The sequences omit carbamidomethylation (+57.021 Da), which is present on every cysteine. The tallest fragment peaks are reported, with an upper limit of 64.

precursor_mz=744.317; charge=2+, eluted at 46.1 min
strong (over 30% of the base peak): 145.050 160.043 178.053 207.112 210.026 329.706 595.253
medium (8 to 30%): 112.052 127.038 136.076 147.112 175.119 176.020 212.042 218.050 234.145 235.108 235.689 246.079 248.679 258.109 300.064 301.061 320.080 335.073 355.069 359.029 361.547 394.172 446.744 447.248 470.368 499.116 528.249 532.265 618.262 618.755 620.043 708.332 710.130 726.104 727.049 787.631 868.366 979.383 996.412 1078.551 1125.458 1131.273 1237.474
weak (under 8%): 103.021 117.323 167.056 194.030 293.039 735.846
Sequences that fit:
#1 AYQEQCLSNCSK (prob. 0.99)
Modified residues: only the fixed ones | Formula: C59H94N18O23S2 | Matched intensity: 30% | Bond coverage: 9 of 11 | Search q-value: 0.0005 | Precursor neutral mass: 1486.619 Da | Residues whose order the peaks leave open: A1-Y2, S8-N9
Fragment matches: 147.112 -> y1 +K | 234.145 -> y2 +S | 394.172 -> y3 +C | 595.253 -> y5 +SN | 708.332 -> y6 +L | 868.366 -> y7 +C | 996.412 -> y8 +Q | 1125.458 -> y9 +E | 235.108 -> b2 +AY | 979.383 -> y8-NH3 | 618.262 -> y10-H2O++ | 618.755 -> y10-NH3++ | 1237.474 -> b10-NH3 | 207.112 -> a2 | 136.076 -> immonium Y

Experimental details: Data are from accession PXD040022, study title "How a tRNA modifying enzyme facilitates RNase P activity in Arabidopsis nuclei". The sample under study is from Nicotiana benthamiana. Sample conditions: material: leaves; extract: immunoprecipitation. Digestion of the proteins employed trypsin. Acquisition instrument: Q Exactive.